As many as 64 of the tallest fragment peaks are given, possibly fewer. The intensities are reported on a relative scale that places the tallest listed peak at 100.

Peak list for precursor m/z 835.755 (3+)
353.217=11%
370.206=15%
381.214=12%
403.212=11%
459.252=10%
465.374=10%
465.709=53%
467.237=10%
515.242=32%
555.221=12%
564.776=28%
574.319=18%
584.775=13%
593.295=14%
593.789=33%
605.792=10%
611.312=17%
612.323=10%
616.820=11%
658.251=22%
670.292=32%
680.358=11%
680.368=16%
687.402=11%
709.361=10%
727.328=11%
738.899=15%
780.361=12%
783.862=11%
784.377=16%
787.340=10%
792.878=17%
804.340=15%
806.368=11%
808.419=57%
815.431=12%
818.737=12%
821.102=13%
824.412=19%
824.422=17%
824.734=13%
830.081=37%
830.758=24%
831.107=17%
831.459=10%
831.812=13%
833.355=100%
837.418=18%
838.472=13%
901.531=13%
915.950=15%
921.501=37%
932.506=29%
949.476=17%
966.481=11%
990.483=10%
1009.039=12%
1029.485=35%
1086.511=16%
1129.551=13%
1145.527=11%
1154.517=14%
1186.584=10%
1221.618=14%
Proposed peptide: HPSYANYPVVGVNWIQAVEFSK - 0.99
Modified residues: none
Formula: C118H169N29O32
Explained intensity: 48%
Backbone bonds with an ion: 11 of 21
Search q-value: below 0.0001
Measured neutral mass: 2504.243 Da
Order not fixed by the main ion series: H1-N6, N13-W14, A17-E19, F20-K22
Peak identities: 353.217 is internal PVVG; 370.206 is internal VGVN; 381.214 is y3; 465.709 is b8++; 515.242 is b9++; 564.776 is b10++; 584.775 is b11-NH3++; 593.295 is b11++; 611.312 is y10++; 670.292 is b6; 680.358 is y6; 738.899 is y13++; 784.377 is b14-NH3++; 792.878 is b14++; 808.419 is y7; 830.081 is p-NH3+++; 833.355 is b7; 921.501 is y8; 1029.485 is b9; 1221.618 is y10

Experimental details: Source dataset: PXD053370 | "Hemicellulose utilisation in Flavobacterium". The material is from Flavobacterium sp. F52. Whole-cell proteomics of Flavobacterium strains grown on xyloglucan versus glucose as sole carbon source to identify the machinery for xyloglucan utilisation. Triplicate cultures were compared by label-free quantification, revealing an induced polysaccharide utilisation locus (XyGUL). Cultures harvested at mid-late growth, lysed by boiling in LDS buffer, single SDS-PAGE gel band excised, reduced/alkylated, trypsin digested; nanoLC-ESI-MS/MS on Orbitrap Fusion, 60 min gradient, 25 cm column; MaxQuant LFQ. Conditions of this sample: material: whole cells; medium: minimal A medium with glucose. Enzymatic digestion was performed using trypsin. Instrument used: Orbitrap Fusion.